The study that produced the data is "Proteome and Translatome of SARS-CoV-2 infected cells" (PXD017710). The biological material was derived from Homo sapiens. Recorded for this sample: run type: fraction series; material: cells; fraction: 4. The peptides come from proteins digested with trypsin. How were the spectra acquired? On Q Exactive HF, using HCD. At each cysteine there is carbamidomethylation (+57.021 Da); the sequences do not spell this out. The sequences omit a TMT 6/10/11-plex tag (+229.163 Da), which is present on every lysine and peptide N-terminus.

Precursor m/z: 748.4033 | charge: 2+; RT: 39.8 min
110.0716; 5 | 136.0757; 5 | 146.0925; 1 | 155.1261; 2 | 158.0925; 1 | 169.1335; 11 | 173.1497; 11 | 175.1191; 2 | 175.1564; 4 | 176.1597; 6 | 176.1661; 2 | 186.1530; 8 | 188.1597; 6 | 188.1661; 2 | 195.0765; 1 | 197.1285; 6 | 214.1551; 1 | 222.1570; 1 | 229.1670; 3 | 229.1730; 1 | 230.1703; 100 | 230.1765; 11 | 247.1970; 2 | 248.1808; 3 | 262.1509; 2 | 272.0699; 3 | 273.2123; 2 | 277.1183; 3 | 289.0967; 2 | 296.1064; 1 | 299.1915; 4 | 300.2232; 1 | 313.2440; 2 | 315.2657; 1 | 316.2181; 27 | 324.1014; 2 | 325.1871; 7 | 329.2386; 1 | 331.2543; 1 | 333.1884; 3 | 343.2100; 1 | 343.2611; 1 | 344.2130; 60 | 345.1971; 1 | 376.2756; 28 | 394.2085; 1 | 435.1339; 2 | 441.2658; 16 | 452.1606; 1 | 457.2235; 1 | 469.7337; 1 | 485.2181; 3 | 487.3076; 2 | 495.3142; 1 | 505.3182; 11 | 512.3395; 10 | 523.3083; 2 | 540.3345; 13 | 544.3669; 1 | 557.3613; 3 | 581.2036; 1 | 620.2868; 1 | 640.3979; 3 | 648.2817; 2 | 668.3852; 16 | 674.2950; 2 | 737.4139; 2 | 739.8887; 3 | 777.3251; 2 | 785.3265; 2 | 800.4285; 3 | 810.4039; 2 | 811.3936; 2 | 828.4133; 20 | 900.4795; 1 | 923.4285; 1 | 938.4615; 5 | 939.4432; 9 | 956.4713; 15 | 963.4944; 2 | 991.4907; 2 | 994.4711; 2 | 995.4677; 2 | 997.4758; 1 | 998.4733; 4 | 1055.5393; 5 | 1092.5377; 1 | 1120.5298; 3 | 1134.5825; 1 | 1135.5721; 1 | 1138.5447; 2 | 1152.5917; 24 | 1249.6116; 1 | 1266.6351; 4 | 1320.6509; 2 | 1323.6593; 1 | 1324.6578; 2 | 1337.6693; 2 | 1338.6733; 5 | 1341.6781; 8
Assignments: 136.0757 [Y immonium], 169.1335 [int. PV-CO], 197.1285 [int. PV], 230.1703 [whole tag], 289.0967 [int. QC], 296.1064 [int. CY-CO], 316.2181 [a1], 324.1014 [int. CY], 325.1871 [int. PVQ], 344.2130 [b1], 376.2756 [y1], 441.2658 [b2], 452.1606 [int. QCY], 469.7337 [y5-H2O++], 485.2181 [int. PVQC], 487.3076 [y2-H2O], 505.3182 [y2], 512.3395 [a3], 523.3083 [b3-NH3], 540.3345 [b3], 581.2036 [int. QCYE], 648.2817 [int. PVQCY], 739.8887 [p-NH3++], 777.3251 [int. PVQCYE], 810.4039 [y4-H2O], 811.3936 [b5-NH3], 938.4615 [y5-H2O], 939.4432 [y5-NH3], 956.4713 [y5], 963.4944 [a6], 991.4907 [b6], 1055.5393 [y6], 1092.5377 [a7], 1120.5298 [b7], 1134.5825 [y7-H2O], 1135.5721 [y7-NH3], 1152.5917 [y7]
Sequence: NPVQCYEK 99%
PTMs: only the fixed ones
Cleavages seen: 5 of 7
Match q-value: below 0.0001
From protein: THO complex subunit 1 (THOC1, Q96FV9)
Location: 247-254
Protein's organism: Homo sapiens
Neutral mass: 1494.792 Da